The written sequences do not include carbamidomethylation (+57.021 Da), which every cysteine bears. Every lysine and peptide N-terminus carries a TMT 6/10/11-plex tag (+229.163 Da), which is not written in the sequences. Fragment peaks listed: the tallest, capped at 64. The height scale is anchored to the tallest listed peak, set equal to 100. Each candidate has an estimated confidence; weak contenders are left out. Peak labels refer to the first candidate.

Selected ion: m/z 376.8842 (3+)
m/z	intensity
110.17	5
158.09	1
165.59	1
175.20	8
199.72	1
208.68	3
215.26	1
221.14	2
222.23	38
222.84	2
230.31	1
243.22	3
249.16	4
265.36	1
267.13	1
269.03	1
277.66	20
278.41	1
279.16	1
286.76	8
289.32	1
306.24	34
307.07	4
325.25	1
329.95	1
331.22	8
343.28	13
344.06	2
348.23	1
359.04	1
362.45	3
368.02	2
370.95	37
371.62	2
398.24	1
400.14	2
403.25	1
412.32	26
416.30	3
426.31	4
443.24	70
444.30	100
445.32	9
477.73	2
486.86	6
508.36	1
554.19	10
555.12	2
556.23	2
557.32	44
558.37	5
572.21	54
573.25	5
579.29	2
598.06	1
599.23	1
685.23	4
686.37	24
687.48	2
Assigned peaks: y1 +R at 175.20; y2 +M at 306.24; y3 +H at 443.24; y3(2+) at 222.23; y4 +E at 572.21; y4(2+) at 286.76; y5 +I at 685.23; y5(2+) at 343.28; b1 +T at 331.22; b2 +I at 444.30; b3 +I at 557.32; b4 +E at 686.37; b5(2+) +H at 412.32; b6(2+) +M at 477.73; y4-H2O at 554.19; y4-H2O(2+) at 277.66; a2 at 416.30; precursor-H2O(3+) at 370.95; immonium H at 110.17; b2 13C at 445.32; y4-H2O 13C at 555.12; b3 13C at 558.37; y4 13C at 573.25; b4 13C at 687.48
Suggested sequence: TIIEHMR (confidence 0.99)
Molecular formula: C46[13C]4H86N13[15N]O13S
Calculated monoisotopic mass: 1127.6324 Da
Explained intensity: 89%
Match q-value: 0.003
From protein: Xaa-Pro dipeptidase (PAPYR_15, A0ABQ8V168)
Location: 318-324
Precursor neutral mass: 1127.631 Da
Order not shown by the fragments: none

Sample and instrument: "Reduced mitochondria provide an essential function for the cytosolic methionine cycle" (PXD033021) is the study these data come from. Organism: Paratrimastix pyriformis. Sample details: material: cells; tmt channels: differential centrifugation subcellular fractions (LOPIT). The proteins were cleaved with trypsin. Precursors were fragmented using CID; instrument: Orbitrap Fusion. Expect fragment mass errors of up to 0.5 m/z.